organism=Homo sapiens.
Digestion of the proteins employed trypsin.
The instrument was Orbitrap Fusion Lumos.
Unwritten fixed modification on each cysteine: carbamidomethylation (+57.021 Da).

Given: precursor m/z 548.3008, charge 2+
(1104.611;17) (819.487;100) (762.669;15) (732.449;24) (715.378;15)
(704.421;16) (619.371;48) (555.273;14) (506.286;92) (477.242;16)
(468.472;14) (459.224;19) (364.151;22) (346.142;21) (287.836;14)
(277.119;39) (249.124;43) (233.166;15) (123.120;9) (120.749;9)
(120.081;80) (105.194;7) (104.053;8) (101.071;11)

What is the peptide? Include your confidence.
FESILPRPH - confident, 99%

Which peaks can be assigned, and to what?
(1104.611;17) [n/a] (819.487;100) [y7] (762.669;15) [n/a] (732.449;24) [y6] (715.378;15) [n/a]
(704.421;16) [n/a] (619.371;48) [y5] (555.273;14) [n/a] (506.286;92) [y4] (477.242;16) [b4]
(468.472;14) [n/a] (459.224;19) [b4-H2O] (364.151;22) [b3] (346.142;21) [b3-H2O] (287.836;14) [n/a]
(277.119;39) [b2] (249.124;43) [a2] (233.166;15) [n/a] (123.120;9) [n/a] (120.749;9) [n/a]
(120.081;80) [immonium F] (105.194;7) [n/a] (104.053;8) [n/a] (101.071;11) [n/a]

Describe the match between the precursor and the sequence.
The deviation from the calculated m/z of 548.3009 is -0.2 ppm.

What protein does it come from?
ATP-dependent RNA helicase A (DHX9, Q08211), residues 475 to 483.

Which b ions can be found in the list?
b2, b3 and b4.

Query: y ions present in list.
y4, y5, y6 and y7.